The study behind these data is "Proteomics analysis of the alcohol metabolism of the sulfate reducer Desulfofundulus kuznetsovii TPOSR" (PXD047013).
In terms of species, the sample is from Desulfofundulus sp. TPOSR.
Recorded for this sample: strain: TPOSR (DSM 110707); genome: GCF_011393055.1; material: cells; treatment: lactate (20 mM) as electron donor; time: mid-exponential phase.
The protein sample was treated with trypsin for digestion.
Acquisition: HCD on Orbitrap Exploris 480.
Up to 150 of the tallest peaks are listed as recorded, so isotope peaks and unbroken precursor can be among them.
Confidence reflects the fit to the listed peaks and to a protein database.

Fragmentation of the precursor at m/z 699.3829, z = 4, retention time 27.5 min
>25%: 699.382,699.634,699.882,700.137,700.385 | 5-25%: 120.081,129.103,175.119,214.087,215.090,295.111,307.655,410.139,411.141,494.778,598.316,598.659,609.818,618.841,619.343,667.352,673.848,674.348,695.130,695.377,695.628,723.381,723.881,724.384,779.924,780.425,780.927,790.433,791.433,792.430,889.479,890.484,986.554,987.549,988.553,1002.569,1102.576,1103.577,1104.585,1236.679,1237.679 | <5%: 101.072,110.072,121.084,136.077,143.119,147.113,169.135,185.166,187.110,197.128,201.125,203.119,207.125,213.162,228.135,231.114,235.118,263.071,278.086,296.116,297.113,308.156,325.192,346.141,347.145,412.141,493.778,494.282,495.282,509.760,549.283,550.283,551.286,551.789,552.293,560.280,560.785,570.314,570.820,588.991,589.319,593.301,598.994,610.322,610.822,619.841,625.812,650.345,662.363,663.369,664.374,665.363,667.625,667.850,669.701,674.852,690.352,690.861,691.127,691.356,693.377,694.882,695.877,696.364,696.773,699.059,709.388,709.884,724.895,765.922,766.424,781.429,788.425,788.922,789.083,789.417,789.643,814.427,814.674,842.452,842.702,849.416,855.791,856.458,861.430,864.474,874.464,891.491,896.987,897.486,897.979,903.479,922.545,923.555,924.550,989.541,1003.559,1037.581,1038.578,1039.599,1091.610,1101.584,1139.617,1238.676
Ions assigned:
ion	m/z
imm Q	101.072
imm H	110.072
imm Y	136.077
y1	175.119
b5²⁺	307.655
b5²⁺ 13C	308.156
b9²⁺	509.760
b10²⁺	560.280
b10²⁺ 13C	560.785
y9²⁺	570.314
y9²⁺ 13C	570.820
b16³⁺	598.316
b11²⁺	609.818
b11²⁺ 13C	610.322
b11²⁺ 13C2	610.822
y10²⁺	618.841
y10²⁺ 13C	619.343
y10²⁺ 13C2	619.841
b18³⁺	669.701
b12²⁺	673.848
b12²⁺ 13C	674.348
b12²⁺ 13C2	674.852
precursor-H2O⁴⁺	694.882
precursor-NH3⁴⁺	695.130
precursor-NH3⁴⁺ 13C	695.377
precursor-NH3⁴⁺ 13C2	695.628
precursor-NH3⁴⁺ 13C3	695.877
precursor⁴⁺	699.382
precursor⁴⁺ 13C	699.634
precursor⁴⁺ 13C2	699.882
precursor⁴⁺ 13C3	700.137
b13²⁺	723.381
b13²⁺ 13C	723.881
b13²⁺ 13C2	724.384
b14²⁺	779.924
b14²⁺ 13C	780.425
b14²⁺ 13C2	780.927
b14²⁺ 13C3	781.429
y6	788.425
y7	889.479
y7 13C	890.484
y7 13C2	891.491
b16²⁺	896.987
b16²⁺ 13C	897.486
y8	1002.569
y9	1139.617
y10	1236.679
y10 13C	1237.679
y10 13C2	1238.676
Leading candidate: ERRGDYLGATVQVIPHITNEIKER (0.99)
Modifications: none; Elemental formula: C121H200N38O38; Precursor mass error: +5.0 ppm; Bonds covered: 12 of 23; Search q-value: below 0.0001